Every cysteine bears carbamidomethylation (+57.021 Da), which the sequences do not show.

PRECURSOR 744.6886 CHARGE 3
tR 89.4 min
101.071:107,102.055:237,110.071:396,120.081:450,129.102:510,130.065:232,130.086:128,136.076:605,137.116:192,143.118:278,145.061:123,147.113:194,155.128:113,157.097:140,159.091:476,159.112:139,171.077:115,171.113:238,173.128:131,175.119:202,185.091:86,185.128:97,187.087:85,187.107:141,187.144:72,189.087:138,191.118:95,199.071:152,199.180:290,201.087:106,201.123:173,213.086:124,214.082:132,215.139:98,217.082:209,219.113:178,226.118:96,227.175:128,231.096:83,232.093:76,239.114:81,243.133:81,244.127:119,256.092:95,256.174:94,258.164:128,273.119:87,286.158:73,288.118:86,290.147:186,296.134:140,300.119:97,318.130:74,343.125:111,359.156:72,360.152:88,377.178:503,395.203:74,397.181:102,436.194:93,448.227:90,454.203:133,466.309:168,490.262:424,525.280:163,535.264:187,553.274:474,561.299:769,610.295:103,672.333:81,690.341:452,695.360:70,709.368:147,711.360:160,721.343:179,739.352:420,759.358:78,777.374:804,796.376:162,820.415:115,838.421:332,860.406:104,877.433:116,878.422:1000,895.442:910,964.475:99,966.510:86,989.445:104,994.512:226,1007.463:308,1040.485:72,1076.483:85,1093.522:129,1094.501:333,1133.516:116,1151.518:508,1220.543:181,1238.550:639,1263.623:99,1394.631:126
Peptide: GTHTGVWVGVSGSETSEALSRD (99%)
Chemical formula: C93H146N28O36
Monoisotopic mass: 2231.0455 Da
Precursor error: -0.7 ppm
Intensity explained: 73%
Backbone bonds with an ion: 18 of 21
Source protein: Fatty acid synthase (FASN, P49327)
Protein positions: 102-123
Taxon: Homo sapiens
Residues the ladder does not order: G1-H3, R21-D22
Peak annotations:
y2	290.15
y3	377.18
y4	490.26
y5	561.30
y6	690.34
y7	777.37
y8	878.42
y9	1007.46
y10	1094.50
y11	1151.52
y12	1238.55
y14	1394.63
b3	296.13
b4	397.18
b5	454.20
b6	553.27
b7	739.35
b8	838.42
b9	895.44
b9++	448.23
b10	994.51
y2-NH3	273.12
y3-NH3	360.15
y6-H2O	672.33
y7-H2O	759.36
y8-H2O	860.41
y9-H2O	989.45
y10-H2O	1076.48
y11-H2O	1133.52
y12-H2O	1220.54
b5-H2O	436.19
b6-H2O	535.26
b7-H2O	721.34
b8-H2O	820.42
b9-H2O	877.43
a6	525.28
a7	711.36
a10	966.51
internal GV-CO	129.10
internal SG	145.06
internal GV	157.10
internal VS-CO	159.11
internal TS-H2O	171.08
internal LS-CO	173.13
internal AL	185.13
internal VS	187.11
internal TS	189.09
internal SE-H2O	199.07
internal EA	201.09
internal LS	201.12
internal ET-H2O	213.09
internal SGS-H2O	214.08
internal SE	217.08
internal ET	231.10
internal SGS	232.09
internal TH	239.11
internal SEA	288.12
internal SET-H2O	300.12
internal SET	318.13
internal HTGV	395.20
immonium E	102.06
immonium H	110.07
immonium W	159.09

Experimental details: Species of origin: Homo sapiens. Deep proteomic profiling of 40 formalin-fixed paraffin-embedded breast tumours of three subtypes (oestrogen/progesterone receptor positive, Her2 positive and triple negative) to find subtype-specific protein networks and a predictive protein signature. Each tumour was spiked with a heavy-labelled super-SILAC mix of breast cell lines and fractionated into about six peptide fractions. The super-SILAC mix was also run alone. How were the ions fragmented? By HCD.